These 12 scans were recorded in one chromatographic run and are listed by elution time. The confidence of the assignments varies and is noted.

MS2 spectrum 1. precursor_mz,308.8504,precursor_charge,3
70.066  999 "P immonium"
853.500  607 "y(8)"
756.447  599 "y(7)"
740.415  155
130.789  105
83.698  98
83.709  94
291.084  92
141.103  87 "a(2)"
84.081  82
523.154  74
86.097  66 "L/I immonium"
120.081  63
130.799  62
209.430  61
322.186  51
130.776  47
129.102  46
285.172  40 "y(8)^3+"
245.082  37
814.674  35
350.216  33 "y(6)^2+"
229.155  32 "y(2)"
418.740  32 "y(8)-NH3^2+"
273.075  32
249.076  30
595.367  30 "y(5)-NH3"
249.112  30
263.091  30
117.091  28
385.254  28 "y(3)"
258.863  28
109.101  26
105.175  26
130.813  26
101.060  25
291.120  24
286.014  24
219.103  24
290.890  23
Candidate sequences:
* APGSARRPL 99%
Calculated mass: 923.5301 Da
Precursor error: -0.8 ppm
Bonds covered: 5 of 8
Species: Homo sapiens

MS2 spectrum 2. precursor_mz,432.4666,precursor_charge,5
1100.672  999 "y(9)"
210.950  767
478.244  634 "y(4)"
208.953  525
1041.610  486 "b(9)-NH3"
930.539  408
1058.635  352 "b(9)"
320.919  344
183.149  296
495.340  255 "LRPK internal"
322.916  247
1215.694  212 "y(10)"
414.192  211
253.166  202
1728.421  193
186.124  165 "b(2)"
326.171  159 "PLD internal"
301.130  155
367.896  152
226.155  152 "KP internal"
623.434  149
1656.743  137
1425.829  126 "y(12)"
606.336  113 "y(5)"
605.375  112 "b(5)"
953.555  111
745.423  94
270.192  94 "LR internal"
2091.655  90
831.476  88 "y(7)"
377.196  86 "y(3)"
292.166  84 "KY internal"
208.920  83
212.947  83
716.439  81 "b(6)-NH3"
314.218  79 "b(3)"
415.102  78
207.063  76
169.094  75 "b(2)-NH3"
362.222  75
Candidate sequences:
* KGKKYKPLDLRPKKTRAM 99%
Calculated mass: 2157.2932 Da
Precursor error: +1.6 ppm
Bonds covered: 10 of 17
Species: Homo sapiens

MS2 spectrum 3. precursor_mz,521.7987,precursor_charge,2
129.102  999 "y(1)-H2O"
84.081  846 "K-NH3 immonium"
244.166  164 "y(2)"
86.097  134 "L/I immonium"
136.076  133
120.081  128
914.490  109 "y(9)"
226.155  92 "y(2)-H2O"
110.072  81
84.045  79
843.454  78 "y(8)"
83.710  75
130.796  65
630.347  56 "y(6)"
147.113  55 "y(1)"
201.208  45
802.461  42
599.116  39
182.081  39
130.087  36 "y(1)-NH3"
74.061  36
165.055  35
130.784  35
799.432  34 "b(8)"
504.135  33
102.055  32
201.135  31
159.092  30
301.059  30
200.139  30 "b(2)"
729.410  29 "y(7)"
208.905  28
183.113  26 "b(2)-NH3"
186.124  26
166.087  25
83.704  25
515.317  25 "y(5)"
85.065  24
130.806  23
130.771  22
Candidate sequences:
* KANVDISAPK 99%
Calculated mass: 1041.5819 Da
Precursor error: +0.9 ppm
Bonds covered: 7 of 9
Species: Homo sapiens

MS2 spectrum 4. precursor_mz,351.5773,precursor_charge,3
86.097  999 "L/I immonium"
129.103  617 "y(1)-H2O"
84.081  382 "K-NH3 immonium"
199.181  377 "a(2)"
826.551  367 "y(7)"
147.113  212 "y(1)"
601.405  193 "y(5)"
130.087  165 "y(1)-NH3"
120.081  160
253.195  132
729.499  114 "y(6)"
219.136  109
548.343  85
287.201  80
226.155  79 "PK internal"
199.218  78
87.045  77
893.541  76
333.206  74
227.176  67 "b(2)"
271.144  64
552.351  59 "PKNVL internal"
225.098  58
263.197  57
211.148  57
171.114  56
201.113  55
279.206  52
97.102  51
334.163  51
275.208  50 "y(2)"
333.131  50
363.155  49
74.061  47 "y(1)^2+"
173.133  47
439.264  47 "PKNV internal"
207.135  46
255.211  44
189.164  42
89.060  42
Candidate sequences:
* ILPKNVLKK 99%
Calculated mass: 1051.7118 Da
Precursor error: -1.6 ppm
Bonds covered: 5 of 8
Species: Homo sapiens

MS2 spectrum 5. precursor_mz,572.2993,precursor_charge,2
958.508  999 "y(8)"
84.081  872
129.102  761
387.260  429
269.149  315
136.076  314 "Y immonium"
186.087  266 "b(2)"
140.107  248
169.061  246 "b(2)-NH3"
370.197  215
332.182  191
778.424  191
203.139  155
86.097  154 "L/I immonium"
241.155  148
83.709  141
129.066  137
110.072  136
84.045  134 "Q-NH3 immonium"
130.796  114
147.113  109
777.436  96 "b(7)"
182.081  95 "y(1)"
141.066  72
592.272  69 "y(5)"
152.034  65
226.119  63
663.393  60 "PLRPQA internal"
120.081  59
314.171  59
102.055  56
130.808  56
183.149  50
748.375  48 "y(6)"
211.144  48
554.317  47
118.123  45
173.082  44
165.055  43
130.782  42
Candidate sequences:
* GQPLRPQANY 99%
Calculated mass: 1142.5833 Da
Precursor error: +0.7 ppm
Bonds covered: 5 of 9
Species: Homo sapiens

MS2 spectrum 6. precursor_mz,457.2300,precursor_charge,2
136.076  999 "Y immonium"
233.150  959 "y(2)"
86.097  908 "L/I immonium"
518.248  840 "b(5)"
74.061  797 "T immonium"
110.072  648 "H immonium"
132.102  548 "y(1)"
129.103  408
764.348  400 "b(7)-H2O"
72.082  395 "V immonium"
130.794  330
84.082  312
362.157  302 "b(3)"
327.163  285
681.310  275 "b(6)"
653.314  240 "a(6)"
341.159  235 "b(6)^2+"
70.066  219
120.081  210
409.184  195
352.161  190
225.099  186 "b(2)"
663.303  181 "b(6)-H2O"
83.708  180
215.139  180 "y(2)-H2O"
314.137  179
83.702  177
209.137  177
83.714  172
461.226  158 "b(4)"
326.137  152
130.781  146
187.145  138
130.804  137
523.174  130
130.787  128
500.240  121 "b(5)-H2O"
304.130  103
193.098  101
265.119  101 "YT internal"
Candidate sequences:
* HSHVGYTL 99%
Calculated mass: 912.4454 Da
Precursor error: +0.1 ppm
Bonds covered: 6 of 7
Species: Homo sapiens

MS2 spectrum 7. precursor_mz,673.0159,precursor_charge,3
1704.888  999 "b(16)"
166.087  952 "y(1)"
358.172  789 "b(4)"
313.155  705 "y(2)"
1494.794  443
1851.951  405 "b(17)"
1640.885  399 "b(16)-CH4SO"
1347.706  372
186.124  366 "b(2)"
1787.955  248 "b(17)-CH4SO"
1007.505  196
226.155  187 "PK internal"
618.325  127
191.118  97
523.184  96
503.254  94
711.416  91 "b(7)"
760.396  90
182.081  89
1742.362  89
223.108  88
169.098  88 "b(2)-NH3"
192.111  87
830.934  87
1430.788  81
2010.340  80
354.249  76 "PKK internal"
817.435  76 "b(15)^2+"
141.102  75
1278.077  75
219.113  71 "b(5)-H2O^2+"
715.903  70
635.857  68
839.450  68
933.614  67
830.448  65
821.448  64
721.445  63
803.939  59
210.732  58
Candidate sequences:
* GKGDPKKPRGKM[Oxidation]SSYAFF 90%
Calculated mass: 2016.0251 Da
Precursor error: +0.4 ppm
Bonds covered: 6 of 17

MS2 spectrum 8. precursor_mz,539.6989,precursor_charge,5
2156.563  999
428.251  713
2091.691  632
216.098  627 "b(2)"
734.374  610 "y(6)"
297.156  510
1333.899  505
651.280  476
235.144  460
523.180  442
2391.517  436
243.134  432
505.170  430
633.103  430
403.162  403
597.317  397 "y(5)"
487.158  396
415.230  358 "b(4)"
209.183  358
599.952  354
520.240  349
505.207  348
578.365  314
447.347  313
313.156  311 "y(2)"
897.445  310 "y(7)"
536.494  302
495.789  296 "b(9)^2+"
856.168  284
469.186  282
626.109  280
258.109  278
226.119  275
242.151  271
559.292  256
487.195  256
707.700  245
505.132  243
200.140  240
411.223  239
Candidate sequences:
* TNKAVKGKYKFLQKYYHRGAFF 90%
Calculated mass: 2693.4594 Da
Precursor error: -0.5 ppm
Bonds covered: 7 of 21
Species: Homo sapiens

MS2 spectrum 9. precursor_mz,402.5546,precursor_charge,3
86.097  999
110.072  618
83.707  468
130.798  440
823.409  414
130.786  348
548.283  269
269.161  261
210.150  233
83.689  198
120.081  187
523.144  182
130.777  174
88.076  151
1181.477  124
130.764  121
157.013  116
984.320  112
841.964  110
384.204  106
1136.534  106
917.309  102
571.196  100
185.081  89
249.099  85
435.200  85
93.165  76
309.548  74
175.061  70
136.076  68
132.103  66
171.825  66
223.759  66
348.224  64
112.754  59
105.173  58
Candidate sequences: unassigned

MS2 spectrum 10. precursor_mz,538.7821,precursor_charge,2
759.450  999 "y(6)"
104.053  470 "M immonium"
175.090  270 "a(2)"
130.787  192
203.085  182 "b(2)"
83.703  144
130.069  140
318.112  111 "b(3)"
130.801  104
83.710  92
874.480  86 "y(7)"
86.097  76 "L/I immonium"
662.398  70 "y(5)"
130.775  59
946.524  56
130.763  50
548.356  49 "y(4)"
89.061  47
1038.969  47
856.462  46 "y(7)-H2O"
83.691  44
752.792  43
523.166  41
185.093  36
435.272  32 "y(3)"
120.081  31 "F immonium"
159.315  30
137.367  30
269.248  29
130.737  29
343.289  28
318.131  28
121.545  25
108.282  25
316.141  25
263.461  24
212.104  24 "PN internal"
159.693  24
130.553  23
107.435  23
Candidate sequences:
* MADPNIRFL 99%
Calculated mass: 1075.5485 Da
Precursor error: +1.1 ppm
Bonds covered: 5 of 8
Species: Homo sapiens

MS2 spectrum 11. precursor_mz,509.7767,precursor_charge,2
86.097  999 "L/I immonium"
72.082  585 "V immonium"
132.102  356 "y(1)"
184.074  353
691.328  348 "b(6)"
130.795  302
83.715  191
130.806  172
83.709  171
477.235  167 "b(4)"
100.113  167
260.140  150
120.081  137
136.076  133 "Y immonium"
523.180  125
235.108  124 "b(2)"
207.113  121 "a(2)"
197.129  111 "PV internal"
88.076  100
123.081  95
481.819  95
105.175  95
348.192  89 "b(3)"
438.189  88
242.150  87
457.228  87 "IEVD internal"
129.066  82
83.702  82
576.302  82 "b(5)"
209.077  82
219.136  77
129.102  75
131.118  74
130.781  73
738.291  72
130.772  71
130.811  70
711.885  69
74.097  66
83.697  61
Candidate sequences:
* YAIEVDPVL 99%
Calculated mass: 1017.5383 Da
Precursor error: +0.6 ppm
Bonds covered: 6 of 8
Species: Homo sapiens

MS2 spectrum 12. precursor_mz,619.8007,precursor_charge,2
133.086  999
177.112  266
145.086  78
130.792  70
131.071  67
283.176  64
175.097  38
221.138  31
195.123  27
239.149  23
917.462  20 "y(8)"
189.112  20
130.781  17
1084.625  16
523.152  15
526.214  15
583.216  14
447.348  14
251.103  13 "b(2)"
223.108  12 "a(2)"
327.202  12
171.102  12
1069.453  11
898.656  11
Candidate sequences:
* SYAPPSEDLFL 60%
* something unlisted 40%

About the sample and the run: Source organism: Homo sapiens. About 98 million thawed leukemic blasts were snap-frozen. MHC class I peptides were immunopurified and analysed by label-free LC-MS/MS on a Q Exactive HF, mostly in two technical replicates per sample. Sample conditions: material: leukemic blasts; clinical group: acute myeloid leukemia; extract: MHC class I peptides. The experiment did not involve protease digestion of the sample. Measurements were performed with Q Exactive HF as the instrument.